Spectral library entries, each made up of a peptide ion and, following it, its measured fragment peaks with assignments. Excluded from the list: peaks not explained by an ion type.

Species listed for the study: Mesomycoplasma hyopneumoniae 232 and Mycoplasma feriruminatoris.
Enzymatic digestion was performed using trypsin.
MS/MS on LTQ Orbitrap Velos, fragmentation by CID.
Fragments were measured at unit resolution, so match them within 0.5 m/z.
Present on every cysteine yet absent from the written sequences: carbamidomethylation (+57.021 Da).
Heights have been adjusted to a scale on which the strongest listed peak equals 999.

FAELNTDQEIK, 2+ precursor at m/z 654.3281
191.04/71 = a2;219.04/222 = b2;260.19/70 = y2;348.15/329 = b3;371.23/70 = y3-H2O;433.19/82 = a4
461.15/204 = b4;500.27/60 = y4-NH3;517.29/193 = y4;536.44/55 = y9-H2O 2+;545.48/68 = y9 2+;558.25/53 = b5-NH3
571.80/72 = y10-H2O 2+;575.34/107 = b5;733.38/483 = y6;734.32/114 = y6 iso1;791.25/61 = b7;829.45/162 = y7-H2O
830.35/210 = y7-NH3;847.39/999 = y7;848.39/330 = y7 iso1;942.51/54 = y8-H2O;943.47/111 = y8-NH3;960.50/468 = y8
961.46/142 = y8 iso1;1071.53/51 = y9-H2O;1089.56/336 = y9;1090.54/132 = y9 iso1;1144.58/57 = b10-NH3;1160.63/84 = y10
1161.56/160 = b10;1162.56/80 = b10 iso1
How sure: 99%

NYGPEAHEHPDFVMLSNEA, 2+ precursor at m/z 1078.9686
747.64/426 = b13 2+;813.17/627 = b14 2+;869.59/459 = b15 2+;940.67/215 = y17 2+;970.24/324 = b17 2+;1007.53/102 = y9-H2O or a9
1017.41/120 = b9-H2O;1018.40/203 = b9-NH3;1034.72/999 = b18 2+;1122.54/128 = y10;1123.50/93 = y10 iso1;1247.64/204 = b11
1394.56/123 = b12;1476.74/98 = b13-NH3;1493.76/324 = b13;1494.74/299 = b13 iso1;1525.84/99 = y13;1624.75/192 = b14
1625.68/143 = b14 iso1;1737.89/114 = b15
How sure: 99%